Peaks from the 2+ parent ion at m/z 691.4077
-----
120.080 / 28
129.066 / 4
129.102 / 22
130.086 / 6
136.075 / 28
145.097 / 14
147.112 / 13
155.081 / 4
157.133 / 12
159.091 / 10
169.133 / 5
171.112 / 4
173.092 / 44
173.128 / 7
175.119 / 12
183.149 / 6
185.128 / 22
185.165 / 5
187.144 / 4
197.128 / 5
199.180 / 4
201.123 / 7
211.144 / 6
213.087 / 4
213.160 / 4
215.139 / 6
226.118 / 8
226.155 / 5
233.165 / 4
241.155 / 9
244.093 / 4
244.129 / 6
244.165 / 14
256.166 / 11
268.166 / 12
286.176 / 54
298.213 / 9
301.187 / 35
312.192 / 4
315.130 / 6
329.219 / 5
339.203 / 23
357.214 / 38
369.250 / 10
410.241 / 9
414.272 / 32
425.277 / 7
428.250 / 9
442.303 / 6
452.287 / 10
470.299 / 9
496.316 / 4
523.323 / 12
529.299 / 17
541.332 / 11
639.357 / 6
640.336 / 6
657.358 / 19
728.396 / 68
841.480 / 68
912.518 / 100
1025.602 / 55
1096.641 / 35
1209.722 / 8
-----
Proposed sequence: unidentified

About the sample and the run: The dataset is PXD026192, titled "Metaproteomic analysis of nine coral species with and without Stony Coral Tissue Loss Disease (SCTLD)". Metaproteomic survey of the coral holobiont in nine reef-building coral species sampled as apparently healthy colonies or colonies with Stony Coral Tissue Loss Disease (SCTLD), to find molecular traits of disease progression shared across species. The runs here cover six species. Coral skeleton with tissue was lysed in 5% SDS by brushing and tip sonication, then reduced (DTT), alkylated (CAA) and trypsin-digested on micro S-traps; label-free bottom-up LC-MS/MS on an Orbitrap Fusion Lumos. Conditions of this sample: organism: Pseudodiploria clivosa; material: coral nubbin (tissue with skeleton). The enzyme used for digestion was trypsin. Spectra were acquired on Orbitrap Fusion Lumos.